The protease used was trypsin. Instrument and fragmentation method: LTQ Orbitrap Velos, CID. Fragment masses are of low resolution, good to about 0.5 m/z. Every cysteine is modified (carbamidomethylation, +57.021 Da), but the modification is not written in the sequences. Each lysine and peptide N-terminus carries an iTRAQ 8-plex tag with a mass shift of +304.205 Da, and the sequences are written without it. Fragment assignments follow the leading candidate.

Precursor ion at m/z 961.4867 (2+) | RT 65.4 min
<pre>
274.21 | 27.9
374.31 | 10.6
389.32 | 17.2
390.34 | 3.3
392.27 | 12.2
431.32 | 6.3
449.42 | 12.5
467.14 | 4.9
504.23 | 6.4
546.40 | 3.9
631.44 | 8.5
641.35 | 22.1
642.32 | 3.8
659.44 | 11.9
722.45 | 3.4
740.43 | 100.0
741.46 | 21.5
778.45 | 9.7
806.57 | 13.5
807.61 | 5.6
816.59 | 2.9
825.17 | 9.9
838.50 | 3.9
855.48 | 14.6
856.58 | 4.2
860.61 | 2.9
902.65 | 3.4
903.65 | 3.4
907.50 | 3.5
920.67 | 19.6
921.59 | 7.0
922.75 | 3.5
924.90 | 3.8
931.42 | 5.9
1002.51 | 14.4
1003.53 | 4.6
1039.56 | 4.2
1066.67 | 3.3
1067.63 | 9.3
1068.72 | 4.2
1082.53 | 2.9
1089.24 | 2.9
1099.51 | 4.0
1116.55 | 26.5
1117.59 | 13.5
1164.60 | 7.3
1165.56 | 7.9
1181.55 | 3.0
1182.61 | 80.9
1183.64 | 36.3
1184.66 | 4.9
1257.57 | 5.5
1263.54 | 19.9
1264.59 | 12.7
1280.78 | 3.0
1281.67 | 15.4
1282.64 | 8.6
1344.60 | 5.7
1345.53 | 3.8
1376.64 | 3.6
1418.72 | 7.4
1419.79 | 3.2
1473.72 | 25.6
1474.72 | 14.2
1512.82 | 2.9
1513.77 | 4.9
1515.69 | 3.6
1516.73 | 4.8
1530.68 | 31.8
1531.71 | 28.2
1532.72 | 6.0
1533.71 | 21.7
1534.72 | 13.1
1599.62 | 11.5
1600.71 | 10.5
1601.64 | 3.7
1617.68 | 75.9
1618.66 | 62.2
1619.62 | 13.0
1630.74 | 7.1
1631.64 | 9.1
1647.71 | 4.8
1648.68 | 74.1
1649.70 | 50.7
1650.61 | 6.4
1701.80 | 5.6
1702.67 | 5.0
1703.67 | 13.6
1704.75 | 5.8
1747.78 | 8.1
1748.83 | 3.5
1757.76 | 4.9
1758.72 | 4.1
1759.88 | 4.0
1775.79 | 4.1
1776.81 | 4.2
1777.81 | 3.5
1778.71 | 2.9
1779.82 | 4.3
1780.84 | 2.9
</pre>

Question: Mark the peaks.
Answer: 274.21 y2, 389.32 y3, 504.23 y4, 641.35 y5, 740.43 y6, 855.48 y7, 1002.51 y8, 1116.55 y9, 1263.54 y10, 1376.64 y11, 1473.72 y12, 1530.68 y13, 392.27 b1, 449.42 b2, 546.40 b3, 659.44 b4, 806.57 b5, 920.67 b6, 1067.63 b7, 1182.61 b8, 1281.67 b9, 1418.72 b10, 1533.71 b11, 1648.68 b12, 825.17 b12^2+, 1747.78 b13, 722.45 y6-H2O, 838.50 y7-NH3, 1099.51 y9-NH3, 1512.82 y13-H2O, 1513.77 y13-NH3, 431.32 b2-H2O, 902.65 b6-H2O, 903.65 b6-NH3, 1164.60 b8-H2O, 1165.56 b8-NH3, 1515.69 b11-H2O, 1516.73 b11-NH3, 1630.74 b12-H2O, 631.44 a4, 778.45 a5, 390.34 y3 iso1, 642.32 y5 iso1, 741.46 y6 iso1, 807.61 b5 iso1, 856.58 y7 iso1, 921.59 b6 iso1, 1003.53 y8 iso1, 1068.72 b7 iso1, 1117.59 y9 iso1, 1183.64 b8 iso1, 1264.59 y10 iso1, 1282.64 b9 iso1, 1419.79 b10 iso1, 1474.72 y12 iso1, 1531.71 y13 iso1, 1534.72 b11 iso1, 1649.70 b12 iso1, 1748.83 b13 iso1

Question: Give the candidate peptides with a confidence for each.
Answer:
  SGPLFNFDVHDDVR (confidence 0.99)